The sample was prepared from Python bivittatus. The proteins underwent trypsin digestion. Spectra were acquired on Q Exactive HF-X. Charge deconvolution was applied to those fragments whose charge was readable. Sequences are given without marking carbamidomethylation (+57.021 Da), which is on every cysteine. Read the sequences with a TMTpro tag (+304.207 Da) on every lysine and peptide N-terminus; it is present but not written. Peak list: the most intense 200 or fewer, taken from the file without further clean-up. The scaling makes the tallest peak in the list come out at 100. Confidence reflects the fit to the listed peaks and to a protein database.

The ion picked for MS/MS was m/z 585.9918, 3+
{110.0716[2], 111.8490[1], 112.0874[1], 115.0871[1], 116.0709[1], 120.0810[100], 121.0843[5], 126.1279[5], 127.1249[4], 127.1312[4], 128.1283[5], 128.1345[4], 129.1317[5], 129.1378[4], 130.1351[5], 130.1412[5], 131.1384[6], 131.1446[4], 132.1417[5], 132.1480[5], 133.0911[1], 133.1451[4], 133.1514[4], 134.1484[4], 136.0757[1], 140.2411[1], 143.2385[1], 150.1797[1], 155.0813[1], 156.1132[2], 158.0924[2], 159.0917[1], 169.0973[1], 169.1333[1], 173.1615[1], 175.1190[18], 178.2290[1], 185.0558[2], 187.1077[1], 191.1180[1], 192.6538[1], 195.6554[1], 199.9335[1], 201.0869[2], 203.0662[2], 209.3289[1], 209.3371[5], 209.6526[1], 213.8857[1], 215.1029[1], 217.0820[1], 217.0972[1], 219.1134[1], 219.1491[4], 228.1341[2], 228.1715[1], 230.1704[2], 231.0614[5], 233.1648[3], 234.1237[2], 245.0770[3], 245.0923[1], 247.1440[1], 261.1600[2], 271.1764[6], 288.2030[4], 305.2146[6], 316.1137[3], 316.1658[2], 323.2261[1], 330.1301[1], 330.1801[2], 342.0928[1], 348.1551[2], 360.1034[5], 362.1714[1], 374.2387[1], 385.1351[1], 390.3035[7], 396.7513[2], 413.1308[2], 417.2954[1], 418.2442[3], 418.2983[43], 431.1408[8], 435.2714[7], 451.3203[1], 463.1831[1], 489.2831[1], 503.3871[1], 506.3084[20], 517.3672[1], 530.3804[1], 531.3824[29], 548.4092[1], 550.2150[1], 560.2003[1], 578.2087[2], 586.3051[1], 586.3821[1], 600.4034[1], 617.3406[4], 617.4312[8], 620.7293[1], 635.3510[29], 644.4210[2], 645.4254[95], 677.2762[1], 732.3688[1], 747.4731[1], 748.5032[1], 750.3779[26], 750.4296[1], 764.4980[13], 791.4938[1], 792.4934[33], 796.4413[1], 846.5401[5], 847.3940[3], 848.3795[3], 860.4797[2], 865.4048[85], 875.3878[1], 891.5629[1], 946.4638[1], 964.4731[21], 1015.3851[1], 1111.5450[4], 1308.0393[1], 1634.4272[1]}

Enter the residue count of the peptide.
A total of 12 residues.

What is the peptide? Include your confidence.
LLNFVDDEAFIR
Chance of being right: 99%

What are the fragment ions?
175.1190: y1, 288.2030: y2, 435.2714: y3, 506.3084: y4, 635.3510: y5, 750.3779: y6, 865.4048: y7, 964.4731: y8, 1111.5450: y9, 418.2983: b1, 531.3824: b2, 645.4254: b3, 792.4934: b4, 891.5629: b5, 158.0924: y1-NH3, 271.1764: y2-NH3, 418.2442: y3-NH3, 489.2831: y4-NH3, 617.3406: y5-H2O, 732.3688: y6-H2O, 847.3940: y7-H2O, 848.3795: y7-NH3, 946.4638: y8-H2O, 390.3035: a1, 503.3871: a2, 617.4312: a3, 764.4980: a4, 187.1077: int. VD-CO, 191.1180: int. AF-CO, 201.0869: int. EA, 203.0662: int. DD-CO, 215.1029: int. VD, 217.0820: int. DE-CO, 219.1134: int. AF, 219.1491: int. FV-CO, 228.1341: int. LN, 231.0614: int. DD, 233.1648: int. FI-CO, 245.0770: int. DE, 247.1440: int. FV, 261.1600: int. FI, 316.1137: int. DEA, 330.1301: int. VDD, 342.0928: int. DDE-H2O, 348.1551: int. EAF, 360.1034: int. DDE, 362.1714: int. FVD, 431.1408: int. DDEA, 463.1831: int. DEAF, 112.0874: Imm-R-NH3, 120.0810: Imm-F, 305.2146: whole tag, 126.1279: reporter, 127.1249: reporter, 127.1312: reporter, 128.1283: reporter, 128.1345: reporter, 129.1317: reporter, 129.1378: reporter, 130.1351: reporter, 130.1412: reporter, 131.1384: reporter, 131.1446: reporter, 132.1417: reporter, 132.1480: reporter, 133.1451: reporter, 133.1514: reporter, 134.1484: reporter, 121.0843: Imm-F isotope

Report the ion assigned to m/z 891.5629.
m/z 891.5629 represents b5, namely the first 5 residues (LLNFV), charge 1+.

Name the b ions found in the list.
b1, b2, b3, b4 and b5.

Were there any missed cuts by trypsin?
There are none.